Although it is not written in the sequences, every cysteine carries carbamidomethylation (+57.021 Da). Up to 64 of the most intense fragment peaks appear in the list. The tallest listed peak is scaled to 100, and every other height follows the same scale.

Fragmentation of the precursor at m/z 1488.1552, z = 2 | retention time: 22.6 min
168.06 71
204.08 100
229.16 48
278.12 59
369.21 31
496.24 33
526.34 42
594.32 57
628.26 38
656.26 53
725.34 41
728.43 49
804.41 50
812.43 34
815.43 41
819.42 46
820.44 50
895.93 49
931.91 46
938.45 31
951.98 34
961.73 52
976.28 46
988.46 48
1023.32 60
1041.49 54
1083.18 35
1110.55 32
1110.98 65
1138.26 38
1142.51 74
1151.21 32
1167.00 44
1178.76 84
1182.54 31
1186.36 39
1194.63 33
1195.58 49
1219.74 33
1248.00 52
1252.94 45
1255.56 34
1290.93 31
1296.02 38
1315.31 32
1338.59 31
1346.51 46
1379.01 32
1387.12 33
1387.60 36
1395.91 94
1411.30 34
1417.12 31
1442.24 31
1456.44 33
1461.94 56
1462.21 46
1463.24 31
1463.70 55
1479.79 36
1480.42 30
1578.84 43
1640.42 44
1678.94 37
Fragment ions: [(594.32, "y5"), (812.43, "y7 +FA"), (1338.59, "y24++"), (1387.12, "y25++ +P"), (496.24, "b5"), (656.26, "b6 +C"), (229.16, "y2-NH3"), (1110.55, "y10-NH3")]
Candidate peptides:
1. DSPPVCPVDASGCFTEEVTDFAGQYVK	60%
Neutral mass: 2974.296 Da

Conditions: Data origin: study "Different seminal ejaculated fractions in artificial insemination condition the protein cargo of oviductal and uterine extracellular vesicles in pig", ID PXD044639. The sample under study is from Sus scrofa domesticus. Experimental condition: strain: Large White x Landrace crossbred sows; time: day 6 after onset of estrus or insemination; method: Agilent 6550 Q-TOF, reversed-phase C18, positive ESI, auto MS/MS. Digested with trypsin. Ion dissociation was performed by CID.